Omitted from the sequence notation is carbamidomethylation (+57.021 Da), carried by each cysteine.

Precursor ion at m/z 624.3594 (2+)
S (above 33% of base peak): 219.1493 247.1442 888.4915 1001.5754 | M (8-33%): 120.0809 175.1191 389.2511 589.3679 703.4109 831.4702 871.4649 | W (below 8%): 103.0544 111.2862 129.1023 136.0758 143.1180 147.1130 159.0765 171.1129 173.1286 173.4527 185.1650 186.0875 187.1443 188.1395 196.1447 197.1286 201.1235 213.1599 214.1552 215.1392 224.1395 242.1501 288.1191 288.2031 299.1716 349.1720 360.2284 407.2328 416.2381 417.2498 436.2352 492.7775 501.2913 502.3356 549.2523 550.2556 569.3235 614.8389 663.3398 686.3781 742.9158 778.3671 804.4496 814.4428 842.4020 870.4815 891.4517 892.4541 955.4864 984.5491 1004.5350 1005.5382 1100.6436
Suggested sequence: FVIGQNSITIR (prob. 99%)
Modified residues: none | Theoretical neutral mass: 1246.7034 Da | Error: +0.7 ppm | Protein match: FixH domain-containing protein (SMUL_2649, A0AA86E0L9) | Location: 78-88 | Protein's organism: Sulfurospirillum multivorans | Measured neutral mass: 1246.704 Da
Peak assignments:
120.0809	immonium F
143.1180	internal IG-28
171.1129	internal IG
173.1286	internal SI-28
175.1191	y1
185.1650	internal VI-28
186.0875	internal GQ
187.1443	internal IT-28
197.1286	internal IT-18
201.1235	internal SI
213.1599	internal VI
215.1392	internal IT
219.1493	a2
247.1442	b2
288.2031	y2
299.1716	internal IGQ
360.2284	b3
389.2511	y3
407.2328	y7-18^2
416.2381	y7^2
417.2498	b4
436.2352	y8-17^2
492.7775	y9-17^2
501.2913	y9^2
502.3356	y4
589.3679	y5
686.3781	y6-17
703.4109	y6
814.4428	y7-17
831.4702	y7
870.4815	y8-18
871.4649	y8-17
888.4915	y8
984.5491	y9-17
1001.5754	y9
1100.6436	y10

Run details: Species in the dataset: Sulfurospirillum multivorans and Sulfurospirillum cavolei NBRC 109482. The protease used was trypsin. MS/MS on Orbitrap Fusion, fragmentation by HCD.